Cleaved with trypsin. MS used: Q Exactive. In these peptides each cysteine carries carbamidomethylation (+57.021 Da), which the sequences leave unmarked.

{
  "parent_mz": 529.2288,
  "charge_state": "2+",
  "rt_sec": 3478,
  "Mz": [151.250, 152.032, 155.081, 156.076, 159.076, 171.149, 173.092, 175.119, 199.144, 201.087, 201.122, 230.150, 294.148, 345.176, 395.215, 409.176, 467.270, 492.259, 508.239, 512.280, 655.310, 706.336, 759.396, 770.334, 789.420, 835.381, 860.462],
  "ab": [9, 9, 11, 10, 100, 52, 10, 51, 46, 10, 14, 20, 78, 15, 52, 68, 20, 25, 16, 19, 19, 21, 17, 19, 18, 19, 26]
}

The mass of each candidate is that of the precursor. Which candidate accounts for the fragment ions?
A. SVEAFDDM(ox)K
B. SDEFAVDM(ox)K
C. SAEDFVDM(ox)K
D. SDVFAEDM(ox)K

It's C: SAEDFVDM(ox)K. Matched b and y ions: 2 for A, 3 for B, 6 for C and 2 for D.

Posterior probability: 99%
Peak labels: 159.076 b2+, 230.150 y2-CH4SO+, 294.148 y2+, 345.176 y3-CH4SO+, 409.176 y3+, 508.239 y4+, 655.310 y5+, 706.336 y6-CH4SO+, 770.334 y6+, 835.381 y7-CH4SO+